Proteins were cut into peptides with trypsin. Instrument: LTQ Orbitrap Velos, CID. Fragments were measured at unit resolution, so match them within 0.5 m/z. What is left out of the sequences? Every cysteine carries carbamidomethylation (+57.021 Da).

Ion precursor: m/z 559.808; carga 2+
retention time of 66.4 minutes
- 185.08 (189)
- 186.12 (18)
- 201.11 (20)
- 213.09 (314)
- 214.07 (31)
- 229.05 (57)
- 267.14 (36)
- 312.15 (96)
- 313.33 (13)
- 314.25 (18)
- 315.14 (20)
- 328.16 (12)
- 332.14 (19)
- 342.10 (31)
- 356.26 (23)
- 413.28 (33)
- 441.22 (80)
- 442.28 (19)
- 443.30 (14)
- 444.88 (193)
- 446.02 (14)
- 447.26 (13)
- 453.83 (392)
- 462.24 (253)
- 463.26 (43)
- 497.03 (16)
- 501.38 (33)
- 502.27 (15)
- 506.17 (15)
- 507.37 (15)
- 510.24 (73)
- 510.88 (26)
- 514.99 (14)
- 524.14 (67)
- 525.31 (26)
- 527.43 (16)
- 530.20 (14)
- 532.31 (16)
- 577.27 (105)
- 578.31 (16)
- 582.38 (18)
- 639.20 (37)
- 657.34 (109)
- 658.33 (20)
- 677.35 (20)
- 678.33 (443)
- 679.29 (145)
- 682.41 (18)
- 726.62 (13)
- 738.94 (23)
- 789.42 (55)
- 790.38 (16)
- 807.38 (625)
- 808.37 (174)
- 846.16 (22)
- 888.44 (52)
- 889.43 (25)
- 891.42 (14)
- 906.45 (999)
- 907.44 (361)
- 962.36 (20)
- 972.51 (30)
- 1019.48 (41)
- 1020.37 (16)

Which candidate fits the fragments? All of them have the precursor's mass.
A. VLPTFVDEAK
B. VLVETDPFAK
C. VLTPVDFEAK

VLVETDPFAK (B).

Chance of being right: 99%
Labelled peaks:
  185.08 a2+
  213.09 b2+
  312.15 b3+
  413.28 a4+
  441.22 b4+
  442.28 b4+ isotope
  444.88 y8-H2O++
  453.83 y8++
  462.24 y4+
  463.26 y4+ isotope
  501.38 y9-H2O++
  510.24 y9++
  524.14 b5-H2O+
  577.27 y5+
  578.31 y5+ isotope
  639.20 b6-H2O+
  657.34 b6+
  658.33 b6+ isotope
  678.33 y6+
  679.29 y6+ isotope
  789.42 y7-H2O+
  807.38 y7+
  808.37 y7+ isotope
  888.44 y8-H2O+
  906.45 y8+
  907.44 y8+ isotope
  972.51 b9+
  1019.48 y9+
  1020.37 y9+ isotope